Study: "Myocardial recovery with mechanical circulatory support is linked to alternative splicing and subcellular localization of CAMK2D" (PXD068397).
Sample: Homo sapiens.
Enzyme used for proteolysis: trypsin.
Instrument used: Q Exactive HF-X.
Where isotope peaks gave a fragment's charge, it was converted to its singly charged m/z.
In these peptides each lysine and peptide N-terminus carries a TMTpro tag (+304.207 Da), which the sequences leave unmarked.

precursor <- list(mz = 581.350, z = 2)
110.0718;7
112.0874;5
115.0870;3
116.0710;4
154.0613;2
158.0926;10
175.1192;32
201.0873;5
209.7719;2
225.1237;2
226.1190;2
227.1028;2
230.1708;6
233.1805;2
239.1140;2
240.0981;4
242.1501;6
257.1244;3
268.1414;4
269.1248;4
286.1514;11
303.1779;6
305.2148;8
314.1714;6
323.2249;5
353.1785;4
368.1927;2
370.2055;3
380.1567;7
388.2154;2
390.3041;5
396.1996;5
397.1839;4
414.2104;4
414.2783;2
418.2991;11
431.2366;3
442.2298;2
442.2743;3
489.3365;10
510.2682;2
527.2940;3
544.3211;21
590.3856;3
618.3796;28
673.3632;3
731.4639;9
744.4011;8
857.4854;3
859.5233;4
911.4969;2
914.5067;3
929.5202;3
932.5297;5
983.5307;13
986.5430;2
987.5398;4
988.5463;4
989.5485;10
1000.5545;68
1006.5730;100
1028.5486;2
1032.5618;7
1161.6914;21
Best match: IAELQQR
Probability: 0.90
Lower-ranked matches: LAELQQR (confidence 0.10)
Leucine and isoleucine cannot be told apart here.
Formula: C44[13C]7H89N13[15N]2O15
Measured neutral mass: 1160.685 Da
Interpreted peaks under the best match:
112.09: R-NH3 immonium
158.09: y1-NH3
175.12: y1
286.15: y2-NH3
303.18: y2
305.21: tag ion
314.17: AEL internal
390.30: a1
414.21: y3-NH3
418.30: b1
431.24: y3
442.23: AELQ internal
489.34: b2
527.29: y4-NH3
544.32: y4
590.39: a3
618.38: b3
673.36: y5
731.46: b4
744.40: y6
859.52: b5
1161.69: parent